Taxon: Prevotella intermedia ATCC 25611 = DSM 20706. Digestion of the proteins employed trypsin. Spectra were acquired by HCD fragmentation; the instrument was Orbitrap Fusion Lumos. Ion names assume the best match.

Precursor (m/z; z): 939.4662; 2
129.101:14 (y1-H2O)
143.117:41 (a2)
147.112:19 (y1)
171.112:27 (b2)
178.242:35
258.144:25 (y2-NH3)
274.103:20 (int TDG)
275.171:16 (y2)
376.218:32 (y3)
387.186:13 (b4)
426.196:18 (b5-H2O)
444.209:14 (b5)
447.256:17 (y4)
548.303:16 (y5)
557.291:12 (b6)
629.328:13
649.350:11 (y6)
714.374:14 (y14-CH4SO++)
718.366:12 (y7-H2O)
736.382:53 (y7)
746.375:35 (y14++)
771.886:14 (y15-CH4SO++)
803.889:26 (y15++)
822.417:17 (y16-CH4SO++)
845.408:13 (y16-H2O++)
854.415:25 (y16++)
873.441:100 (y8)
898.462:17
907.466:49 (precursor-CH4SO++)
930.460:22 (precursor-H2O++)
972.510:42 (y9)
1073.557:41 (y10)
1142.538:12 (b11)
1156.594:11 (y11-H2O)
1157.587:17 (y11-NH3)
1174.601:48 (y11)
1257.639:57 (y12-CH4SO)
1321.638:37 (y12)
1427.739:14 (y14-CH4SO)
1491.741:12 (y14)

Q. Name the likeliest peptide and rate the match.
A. GITDGLM(ox)TTVHSTTATQK
Est. probability: 99%

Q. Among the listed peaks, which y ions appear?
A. y1, y2, y3, y4, y5, y6, y7, y8, y9, y10, y11, y12, y14, y15 and y16.

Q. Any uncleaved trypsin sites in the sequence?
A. None.

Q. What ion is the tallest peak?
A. m/z 873.441 corresponds to y8, i.e. the last 8 residues (HSTTATQK), charge 1+.

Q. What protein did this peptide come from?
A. Glyceraldehyde-3-phosphate dehydrogenase (gap, A0A0S3UIF6), residues 172 to 189; number of other genes with the same peptide: 1.